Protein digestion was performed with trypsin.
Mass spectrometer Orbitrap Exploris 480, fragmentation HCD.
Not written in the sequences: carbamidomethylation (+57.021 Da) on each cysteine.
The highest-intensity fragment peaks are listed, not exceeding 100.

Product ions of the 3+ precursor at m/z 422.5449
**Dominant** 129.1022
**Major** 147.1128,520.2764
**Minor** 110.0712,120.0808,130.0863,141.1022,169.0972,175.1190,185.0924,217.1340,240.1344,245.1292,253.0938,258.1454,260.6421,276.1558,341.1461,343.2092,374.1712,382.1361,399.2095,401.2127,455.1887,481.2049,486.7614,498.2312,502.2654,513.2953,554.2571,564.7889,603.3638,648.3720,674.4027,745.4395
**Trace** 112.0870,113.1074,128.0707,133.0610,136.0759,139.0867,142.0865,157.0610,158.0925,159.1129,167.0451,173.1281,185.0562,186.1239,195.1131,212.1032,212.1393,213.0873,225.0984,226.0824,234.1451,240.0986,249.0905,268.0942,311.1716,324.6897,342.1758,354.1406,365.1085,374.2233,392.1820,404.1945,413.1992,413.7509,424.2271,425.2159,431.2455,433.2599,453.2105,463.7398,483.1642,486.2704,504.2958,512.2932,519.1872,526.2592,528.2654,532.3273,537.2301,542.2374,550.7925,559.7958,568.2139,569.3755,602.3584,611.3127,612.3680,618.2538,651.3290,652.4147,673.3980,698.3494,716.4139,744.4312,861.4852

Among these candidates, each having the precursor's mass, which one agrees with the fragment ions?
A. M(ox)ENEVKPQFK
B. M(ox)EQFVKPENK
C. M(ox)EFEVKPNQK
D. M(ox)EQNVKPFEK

Select D (M(ox)EQNVKPFEK). The matched b and y ions number 3 for A, 4 for B, 4 for C and 12 for D.

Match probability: 99%
Ion assignments: 147.1128 y1, 276.1558 y2, 520.2764 y4, 260.6421 y4++, 648.3720 y5, 324.6897 y5++, 374.2233 y6++, 861.4852 y7, 431.2455 y7++, 559.7958 y9++, 519.1872 b4, 618.2538 b5, 129.1022 y1-H2O, 130.0863 y1-NH3, 258.1454 y2-H2O, 502.2654 y4-H2O, 486.2704 y8-H2O++, 486.7614 y8-NH3++, 550.7925 y9-H2O++, 213.0873 b2-CH4SO, 341.1461 b3-CH4SO, 455.1887 b4-CH4SO, 554.2571 b5-CH4SO, 413.1992 b7-H2O++, 249.0905 a2, 401.2127 precursor-CH4SO+++, 342.1758 QNV internal, 374.1712 PFE internal, 120.0808 imm F